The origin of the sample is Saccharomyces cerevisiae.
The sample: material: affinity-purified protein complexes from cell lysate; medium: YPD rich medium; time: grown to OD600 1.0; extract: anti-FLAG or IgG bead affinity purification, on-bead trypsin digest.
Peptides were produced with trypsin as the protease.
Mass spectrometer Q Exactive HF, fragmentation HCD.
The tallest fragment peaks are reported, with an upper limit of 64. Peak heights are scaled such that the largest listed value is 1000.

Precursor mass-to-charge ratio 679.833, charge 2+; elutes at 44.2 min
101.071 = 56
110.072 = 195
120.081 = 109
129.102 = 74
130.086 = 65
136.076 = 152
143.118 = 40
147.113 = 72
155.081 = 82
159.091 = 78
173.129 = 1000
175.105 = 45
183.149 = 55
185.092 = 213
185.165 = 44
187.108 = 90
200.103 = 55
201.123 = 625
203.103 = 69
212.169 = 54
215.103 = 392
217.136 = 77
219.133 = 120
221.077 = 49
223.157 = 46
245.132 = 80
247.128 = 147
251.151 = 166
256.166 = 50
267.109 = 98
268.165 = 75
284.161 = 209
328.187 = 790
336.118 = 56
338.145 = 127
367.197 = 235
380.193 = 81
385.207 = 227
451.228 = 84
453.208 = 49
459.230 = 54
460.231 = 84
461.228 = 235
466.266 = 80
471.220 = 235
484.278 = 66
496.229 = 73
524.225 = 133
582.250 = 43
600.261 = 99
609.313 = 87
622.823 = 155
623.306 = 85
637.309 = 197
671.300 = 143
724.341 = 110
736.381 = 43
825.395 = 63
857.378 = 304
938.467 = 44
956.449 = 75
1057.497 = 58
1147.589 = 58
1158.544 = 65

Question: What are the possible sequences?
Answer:
- SLTTVWAEHLSD (99%)

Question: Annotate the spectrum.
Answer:
  110.072 immonium H
  159.091 immonium W
  173.129 a2
  201.123 b2
  221.077 y2
  284.161 b3-18
  338.145 AEH internal
  380.193 EHL internal
  385.207 b4-18
  451.228 AEHL internal
  453.208 y4-18
  471.220 y4
  484.278 b5-18
  524.225 WAEH internal
  582.250 y5-18
  600.261 y5
  671.300 y6
  857.378 y7
  956.449 y8
  1057.497 y9
  1158.544 y10

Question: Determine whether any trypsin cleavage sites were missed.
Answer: Zero.

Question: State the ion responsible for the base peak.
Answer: m/z 173.129, ion a2, the first 2 residues (SL), charge 1+, minus CO.